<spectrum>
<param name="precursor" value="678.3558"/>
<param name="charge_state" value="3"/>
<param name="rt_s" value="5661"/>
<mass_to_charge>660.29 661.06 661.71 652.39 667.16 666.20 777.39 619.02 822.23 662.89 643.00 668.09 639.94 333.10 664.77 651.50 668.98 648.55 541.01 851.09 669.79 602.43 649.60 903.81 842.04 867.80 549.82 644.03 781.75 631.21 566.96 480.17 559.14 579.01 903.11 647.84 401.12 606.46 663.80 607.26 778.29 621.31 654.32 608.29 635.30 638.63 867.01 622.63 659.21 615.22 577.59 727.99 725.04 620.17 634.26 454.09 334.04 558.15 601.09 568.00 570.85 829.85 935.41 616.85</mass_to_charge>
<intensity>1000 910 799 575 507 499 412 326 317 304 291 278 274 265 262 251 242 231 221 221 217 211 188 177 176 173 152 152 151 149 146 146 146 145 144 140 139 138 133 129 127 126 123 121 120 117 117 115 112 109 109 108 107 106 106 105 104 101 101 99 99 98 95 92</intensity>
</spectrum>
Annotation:
ion	m/z
y3	333.10
y4	480.17
y7	822.23
y8	935.41
y13 2+	725.04
y14 2+	781.75
y16 2+	867.80
y17 2+	903.11
b11 2+	549.82
b12 2+	606.46
b14 2+	727.99
b15 2+	777.39
b16 2+	851.09
Candidate: EVAGDLITEAVLDQVFGEK
Probability correct: 99%
Modified residues: none | Chemical formula: C90H145N21O32 | Bond coverage: 9 of 18 | Observed mass: 2032.046 Da | Order not fixed by the main ion series: E1-V2, G4-D5, I7-V11, D13-Q14, G17-K19

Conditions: The protein sample was treated with trypsin for digestion. Fragmentation method: CID. Fragments were measured at unit resolution, so match them within 0.5 m/z.